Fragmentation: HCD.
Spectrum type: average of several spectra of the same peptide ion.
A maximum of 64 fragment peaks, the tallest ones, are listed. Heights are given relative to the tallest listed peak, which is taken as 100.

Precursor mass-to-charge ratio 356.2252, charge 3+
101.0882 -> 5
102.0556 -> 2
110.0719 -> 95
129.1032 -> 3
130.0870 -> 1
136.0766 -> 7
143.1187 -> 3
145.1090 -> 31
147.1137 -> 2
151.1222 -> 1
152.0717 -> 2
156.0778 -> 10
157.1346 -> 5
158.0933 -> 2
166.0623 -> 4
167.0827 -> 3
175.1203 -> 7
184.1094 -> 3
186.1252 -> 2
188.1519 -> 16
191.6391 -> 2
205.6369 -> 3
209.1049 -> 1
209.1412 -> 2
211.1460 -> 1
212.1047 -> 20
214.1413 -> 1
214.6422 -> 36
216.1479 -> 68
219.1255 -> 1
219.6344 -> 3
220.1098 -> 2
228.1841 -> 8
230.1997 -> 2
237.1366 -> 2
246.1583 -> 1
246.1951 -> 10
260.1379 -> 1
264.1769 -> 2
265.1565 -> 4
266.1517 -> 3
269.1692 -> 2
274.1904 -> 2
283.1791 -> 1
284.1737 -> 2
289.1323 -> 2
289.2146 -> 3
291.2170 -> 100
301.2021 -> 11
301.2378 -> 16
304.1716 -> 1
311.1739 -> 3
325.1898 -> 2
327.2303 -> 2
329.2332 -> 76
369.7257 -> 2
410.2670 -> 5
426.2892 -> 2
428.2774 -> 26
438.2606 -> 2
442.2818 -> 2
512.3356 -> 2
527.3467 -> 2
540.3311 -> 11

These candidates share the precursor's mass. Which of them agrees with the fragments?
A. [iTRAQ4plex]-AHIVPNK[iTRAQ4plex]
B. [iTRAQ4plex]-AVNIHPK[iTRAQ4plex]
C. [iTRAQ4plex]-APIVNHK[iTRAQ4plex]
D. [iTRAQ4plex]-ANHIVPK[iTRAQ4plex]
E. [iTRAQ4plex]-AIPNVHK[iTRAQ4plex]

[iTRAQ4plex]-AIPNVHK[iTRAQ4plex], labeled E.

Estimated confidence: 99%
Matched peaks:
291.2170  y1
428.2774  y2
214.6422  y2^2+
527.3467  y3
264.1769  y3^2+
369.7257  y5^2+
216.1479  b1
329.2332  b2
426.2892  b3
540.3311  b4
274.1904  y1-17
410.2670  y2-18
188.1519  a1
301.2378  a2
512.3356  a4
184.1094  internal PN-28
209.1412  internal VH-28
211.1460  internal IP
212.1047  internal PN
237.1366  internal VH
311.1739  internal PNV
325.1898  internal IPN
110.0719  imm. H
145.1090  cleaved tag